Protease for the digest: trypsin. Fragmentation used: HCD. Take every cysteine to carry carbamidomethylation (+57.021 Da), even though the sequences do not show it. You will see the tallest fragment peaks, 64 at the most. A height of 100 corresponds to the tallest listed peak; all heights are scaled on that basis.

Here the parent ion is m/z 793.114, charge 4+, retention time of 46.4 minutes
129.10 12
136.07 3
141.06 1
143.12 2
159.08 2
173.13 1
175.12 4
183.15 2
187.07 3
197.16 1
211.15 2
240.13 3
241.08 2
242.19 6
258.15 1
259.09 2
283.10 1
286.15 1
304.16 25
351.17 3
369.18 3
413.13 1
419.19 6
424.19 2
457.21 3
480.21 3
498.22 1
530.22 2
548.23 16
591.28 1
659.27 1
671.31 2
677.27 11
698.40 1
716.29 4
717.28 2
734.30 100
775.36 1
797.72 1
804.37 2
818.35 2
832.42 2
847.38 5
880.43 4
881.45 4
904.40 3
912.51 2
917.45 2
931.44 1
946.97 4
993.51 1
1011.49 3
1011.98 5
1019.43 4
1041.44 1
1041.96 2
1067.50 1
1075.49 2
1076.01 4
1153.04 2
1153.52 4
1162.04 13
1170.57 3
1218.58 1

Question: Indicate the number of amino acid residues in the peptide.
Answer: The peptide is 27 residues long.

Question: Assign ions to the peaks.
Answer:
175.12	y1+
304.16	y2+
419.19	y3+
548.23	y4+
677.27	y5+
734.30	y6+
847.38	y7+
424.19	y7++
904.40	y8+
1019.43	y9+
242.19	b2+
698.40	b6+
1170.57	b10+
881.45	b15++
946.97	b16++
1011.49	b17++
1076.01	b18++
1162.04	b20++
1218.58	b21++
286.15	y2-H2O+
530.22	y4-H2O+
659.27	y5-H2O+
716.29	y6-H2O+
717.28	y6-NH3+
1067.50	b18-NH3++
1153.04	b20-H2O++
159.08	int. GE-CO
183.15	int. PL-CO
187.07	int. GE
211.15	int. PL
241.08	int. EE-H2O
259.09	int. EE
457.21	int. PLMD
671.31	int. PLMDVD

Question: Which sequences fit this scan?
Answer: LKPLMDVDEEIQNHVMEEN[Deamidated]GIGEEDER
Confidence in the match: 98%

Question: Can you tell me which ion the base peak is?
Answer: Ion y6+ is the peak at m/z 734.30: the last 6 residues (GEEDER), charge 1+.

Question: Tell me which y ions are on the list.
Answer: y1, y2, y3, y4, y5, y6, y7, y8 and y9.

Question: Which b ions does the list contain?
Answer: b2, b6, b10, b15, b16, b17, b18, b20 and b21.